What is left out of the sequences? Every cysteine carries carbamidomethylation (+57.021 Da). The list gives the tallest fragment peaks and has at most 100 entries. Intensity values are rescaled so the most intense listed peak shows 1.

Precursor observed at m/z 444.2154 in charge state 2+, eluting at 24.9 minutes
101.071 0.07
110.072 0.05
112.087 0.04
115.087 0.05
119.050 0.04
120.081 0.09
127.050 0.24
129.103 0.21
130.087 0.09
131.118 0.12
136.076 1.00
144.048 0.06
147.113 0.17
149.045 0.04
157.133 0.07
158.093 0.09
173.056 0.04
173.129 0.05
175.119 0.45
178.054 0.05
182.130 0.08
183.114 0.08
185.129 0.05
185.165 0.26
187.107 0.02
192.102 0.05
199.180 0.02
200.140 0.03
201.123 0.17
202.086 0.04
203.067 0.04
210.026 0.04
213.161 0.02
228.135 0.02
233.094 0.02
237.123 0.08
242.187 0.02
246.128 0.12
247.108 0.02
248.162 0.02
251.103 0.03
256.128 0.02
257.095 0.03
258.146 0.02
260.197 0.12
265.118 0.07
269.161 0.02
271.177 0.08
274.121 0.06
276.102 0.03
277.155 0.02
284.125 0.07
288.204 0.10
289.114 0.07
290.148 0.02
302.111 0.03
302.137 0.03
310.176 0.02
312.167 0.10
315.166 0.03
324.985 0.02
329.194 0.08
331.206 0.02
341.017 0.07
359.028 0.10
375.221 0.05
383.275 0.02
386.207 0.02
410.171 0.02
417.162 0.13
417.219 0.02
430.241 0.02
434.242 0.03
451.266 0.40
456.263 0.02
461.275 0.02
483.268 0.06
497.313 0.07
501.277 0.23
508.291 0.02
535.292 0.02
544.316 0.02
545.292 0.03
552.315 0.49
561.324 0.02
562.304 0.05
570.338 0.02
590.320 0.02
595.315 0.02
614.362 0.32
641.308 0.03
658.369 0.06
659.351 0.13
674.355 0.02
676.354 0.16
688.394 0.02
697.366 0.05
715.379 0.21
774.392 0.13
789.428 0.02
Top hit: GDYTYLR, near certain
Molecular formula: C40H58N10O13; Precursor error: -2.5 ppm; Cleavages seen: 5 of 6; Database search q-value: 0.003; Neutral mass: 886.416 Da
Assignments: 175.119 (y1), 288.204 (y2), 451.266 (y3), 552.315 (y4), 715.379 (y5), 173.056 (b2), 158.093 (y1-NH3), 271.177 (y2-NH3), 434.242 (y3-NH3), 535.292 (y4-NH3), 697.366 (y5-H2O), 112.087 (R-NH3 immonium), 136.076 (Y immonium)

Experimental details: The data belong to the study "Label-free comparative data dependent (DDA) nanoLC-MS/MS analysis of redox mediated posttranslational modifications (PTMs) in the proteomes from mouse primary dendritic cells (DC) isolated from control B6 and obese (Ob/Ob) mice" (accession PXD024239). Sample: Mus musculus. Proteins were cut into peptides with trypsin. The data come from Q Exactive HF.